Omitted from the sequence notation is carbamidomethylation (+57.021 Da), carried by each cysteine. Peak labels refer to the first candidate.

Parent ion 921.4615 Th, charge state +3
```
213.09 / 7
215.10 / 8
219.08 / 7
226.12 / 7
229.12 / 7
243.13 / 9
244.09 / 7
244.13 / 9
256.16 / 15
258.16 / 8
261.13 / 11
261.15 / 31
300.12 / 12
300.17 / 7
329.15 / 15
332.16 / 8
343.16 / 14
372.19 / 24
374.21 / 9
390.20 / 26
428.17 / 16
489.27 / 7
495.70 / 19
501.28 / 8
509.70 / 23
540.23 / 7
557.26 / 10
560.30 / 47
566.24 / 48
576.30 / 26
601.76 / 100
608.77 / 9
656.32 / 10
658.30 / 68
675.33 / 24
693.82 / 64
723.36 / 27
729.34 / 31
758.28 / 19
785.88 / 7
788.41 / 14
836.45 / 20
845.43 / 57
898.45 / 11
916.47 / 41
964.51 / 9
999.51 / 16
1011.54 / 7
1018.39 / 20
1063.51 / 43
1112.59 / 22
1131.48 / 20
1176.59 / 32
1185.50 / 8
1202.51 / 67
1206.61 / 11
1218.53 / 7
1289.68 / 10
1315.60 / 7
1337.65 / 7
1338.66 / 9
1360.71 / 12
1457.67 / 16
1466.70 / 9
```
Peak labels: y4 (489.27); y5 (576.30); y6 (723.36); y7 (836.45); y8 (964.51); y10 (1206.61); y11 (1337.65); y12 (1466.70); b2 (215.10); b3 (329.15); b5 (557.26); b6 (656.32); b8 (898.45); b9 (1011.54); b5-NH3 (540.23); y11 iso1 (1338.66)
Proposed sequence: VDNLDVLEIWVEMNQQLFSDQVK
Match probability: 0.90
PTMs: none; Chemical formula: C123H192N30O40S; Error: -0.2 ppm; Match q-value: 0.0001; From protein: Phenylacetate-coenzyme A ligase (Cthe_0615, A3DD21); Protein positions: 364-386; Residues the ladder does not order: V1-D2, L4-D5, L7-E8, W10-V11, N14-Q15, D20-K23

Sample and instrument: The sample: organism: SEM1b microbial consortium (Ruminiclostridium thermocellum, Coprothermobacter proteolyticus, Methanothermobacter thermautotrophicus and others); material: cells from culture; medium: spruce cellulose medium; time: 18 h. Proteins were cut into peptides with trypsin. MS2 spectra: HCD, acquired on Q Exactive.